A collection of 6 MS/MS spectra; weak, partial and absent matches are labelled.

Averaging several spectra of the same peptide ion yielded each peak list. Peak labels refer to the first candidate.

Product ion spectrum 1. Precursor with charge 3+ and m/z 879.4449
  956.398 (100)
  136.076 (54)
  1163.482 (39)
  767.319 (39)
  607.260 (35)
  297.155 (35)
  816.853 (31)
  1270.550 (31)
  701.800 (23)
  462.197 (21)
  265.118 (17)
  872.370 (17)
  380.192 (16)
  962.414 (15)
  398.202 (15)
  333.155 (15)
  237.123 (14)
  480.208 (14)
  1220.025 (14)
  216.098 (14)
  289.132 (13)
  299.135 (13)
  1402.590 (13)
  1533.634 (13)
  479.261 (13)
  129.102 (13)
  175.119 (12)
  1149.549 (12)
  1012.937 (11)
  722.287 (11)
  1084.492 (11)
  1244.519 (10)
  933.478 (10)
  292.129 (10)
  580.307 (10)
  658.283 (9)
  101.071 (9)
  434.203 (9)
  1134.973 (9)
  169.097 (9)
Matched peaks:
175.12	y1
1149.55	y10
933.48	y8
101.07	immonium Q
Best hit: FIDKVNDAKEN[Deamidated]VLTDGIQTFPDR
Confidence: very low
Could also be: FIDKVN[Deamidated]DAKENVLTDGIQTFPDR (very low)
The peaks do not settle the modification site.

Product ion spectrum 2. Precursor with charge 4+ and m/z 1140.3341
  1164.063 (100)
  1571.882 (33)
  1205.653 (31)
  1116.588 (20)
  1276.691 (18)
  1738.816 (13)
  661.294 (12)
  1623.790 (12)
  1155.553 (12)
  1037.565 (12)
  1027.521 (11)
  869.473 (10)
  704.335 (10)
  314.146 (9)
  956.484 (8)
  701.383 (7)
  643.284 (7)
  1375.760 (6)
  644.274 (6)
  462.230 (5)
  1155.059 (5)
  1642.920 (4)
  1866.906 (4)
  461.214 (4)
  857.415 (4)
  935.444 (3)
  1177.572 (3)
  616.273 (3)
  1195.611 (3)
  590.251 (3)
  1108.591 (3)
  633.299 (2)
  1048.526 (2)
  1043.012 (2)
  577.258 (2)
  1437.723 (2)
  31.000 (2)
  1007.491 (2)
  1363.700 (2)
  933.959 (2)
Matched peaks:
1571.88	y16
1205.65	y12
1276.69	y13
1037.57	y10
869.47	y8
701.38	y6
1375.76	y14
1642.92	y17
1108.59	y11
1437.72	b43^3+
Best hit: GDAHTIGTRPDNGMLSLGVSYRFGQGEVAPVVAPAPAPAPEVQTK
Confidence: high
Could also be: nothing close

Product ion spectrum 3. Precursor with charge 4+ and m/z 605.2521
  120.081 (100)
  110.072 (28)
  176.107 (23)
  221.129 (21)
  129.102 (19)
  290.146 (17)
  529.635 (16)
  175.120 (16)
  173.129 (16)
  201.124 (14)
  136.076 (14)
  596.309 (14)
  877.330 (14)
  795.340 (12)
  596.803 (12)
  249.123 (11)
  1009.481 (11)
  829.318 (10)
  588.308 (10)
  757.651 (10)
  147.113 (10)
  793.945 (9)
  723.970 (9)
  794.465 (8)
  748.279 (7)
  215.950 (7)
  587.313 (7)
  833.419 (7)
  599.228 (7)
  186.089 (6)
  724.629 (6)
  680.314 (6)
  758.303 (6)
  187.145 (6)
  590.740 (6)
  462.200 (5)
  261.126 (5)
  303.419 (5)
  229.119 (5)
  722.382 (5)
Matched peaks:
120.08	immonium F
110.07	immonium H
221.13	a2
290.15	y2
175.12	y1
201.12	internal DI-CO
877.33	y8
249.12	b2
829.32	y16^2+
757.65	y21^3+
723.97	y20^3+
748.28	y7
462.20	y4
229.12	internal DI
Best hit: FTDIFHGADGDDHIEGNDGN[Deamidated]DR
Confidence: high
Could also be: nothing close

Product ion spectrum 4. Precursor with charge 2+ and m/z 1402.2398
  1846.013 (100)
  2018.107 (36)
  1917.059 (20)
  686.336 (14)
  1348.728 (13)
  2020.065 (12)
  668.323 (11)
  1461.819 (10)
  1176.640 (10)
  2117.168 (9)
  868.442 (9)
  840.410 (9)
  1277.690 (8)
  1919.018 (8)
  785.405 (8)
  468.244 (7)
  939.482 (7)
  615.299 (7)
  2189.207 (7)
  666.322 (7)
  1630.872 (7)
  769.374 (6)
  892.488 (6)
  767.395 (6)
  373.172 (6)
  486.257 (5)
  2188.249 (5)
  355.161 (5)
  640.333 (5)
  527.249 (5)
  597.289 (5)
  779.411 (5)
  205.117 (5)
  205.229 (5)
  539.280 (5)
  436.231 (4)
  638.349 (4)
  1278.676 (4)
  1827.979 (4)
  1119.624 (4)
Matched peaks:
686.34	b7
668.32	b7-H2O
868.44	b9-H2O
785.41	b8
468.24	b5-H2O
939.48	b10-H2O
615.30	b6
2189.21	y22
767.40	b8-H2O
373.17	b4
486.26	b5
355.16	b4-H2O
597.29	b6-H2O
1278.68	y12
Best hit: ETAALEAVTAPSTVIATGGGIILTEFN[Deamidated]R
Confidence: low
Could also be: nothing close

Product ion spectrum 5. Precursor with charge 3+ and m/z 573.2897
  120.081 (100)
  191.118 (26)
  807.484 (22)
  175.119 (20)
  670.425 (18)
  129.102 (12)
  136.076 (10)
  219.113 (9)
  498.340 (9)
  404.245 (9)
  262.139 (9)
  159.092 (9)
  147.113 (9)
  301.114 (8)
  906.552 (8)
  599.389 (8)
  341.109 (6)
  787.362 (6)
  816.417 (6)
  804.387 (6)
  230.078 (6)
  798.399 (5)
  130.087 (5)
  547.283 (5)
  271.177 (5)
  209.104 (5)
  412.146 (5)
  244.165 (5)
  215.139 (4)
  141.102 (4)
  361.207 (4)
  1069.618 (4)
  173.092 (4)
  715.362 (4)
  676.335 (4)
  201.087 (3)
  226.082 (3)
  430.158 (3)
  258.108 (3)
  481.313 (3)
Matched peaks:
120.08	immonium F
191.12	a2
807.48	y7
175.12	y1
670.43	y6
136.08	immonium Y
219.11	b2
498.34	y4
404.25	y7^2+
906.55	y8
599.39	y5
271.18	y2-NH3
209.10	internal HA
1069.62	y9
173.09	internal AT
201.09	internal AE
481.31	y4-NH3
Best hit: FAEN[Deamidated]DAYVHATPLIR
Confidence: very high
Could also be: nothing close

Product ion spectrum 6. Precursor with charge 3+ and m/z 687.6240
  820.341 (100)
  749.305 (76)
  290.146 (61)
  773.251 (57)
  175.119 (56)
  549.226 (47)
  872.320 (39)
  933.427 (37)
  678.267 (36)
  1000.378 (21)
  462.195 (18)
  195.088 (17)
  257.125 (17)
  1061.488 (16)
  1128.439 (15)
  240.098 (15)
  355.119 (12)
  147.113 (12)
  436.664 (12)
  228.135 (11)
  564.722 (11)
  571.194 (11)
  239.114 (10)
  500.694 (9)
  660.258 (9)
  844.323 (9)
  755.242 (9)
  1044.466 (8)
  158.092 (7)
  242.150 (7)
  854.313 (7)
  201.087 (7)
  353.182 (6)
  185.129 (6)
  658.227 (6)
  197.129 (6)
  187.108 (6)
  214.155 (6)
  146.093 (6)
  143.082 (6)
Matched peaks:
820.34	y8
749.31	y7
290.15	y2
773.25	b7
175.12	y1
549.23	y5
872.32	b8
933.43	y9
678.27	y6
1000.38	b9
462.20	y4
195.09	b2
257.13	internal QQ
1061.49	y10
1128.44	b10
355.12	b3
436.66	b8^2+
228.14	internal VQ
564.72	b10^2+
571.19	b5
500.69	b9^2+
660.26	y6-H2O
844.32	a8
755.24	b7-H2O
1044.47	y10-NH3
158.09	y1-NH3
242.15	internal QL
854.31	b8-H2O
201.09	internal AE
185.13	internal LA
658.23	b6
214.16	internal QL-CO
143.08	internal AA
Best hit: GHC[Carbamidomethyl]SESDVQQLAAESGDDR
Confidence: very high
Could also be: nothing close

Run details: The specimen is from Escherichia coli. Method used for fragmentation: HCD.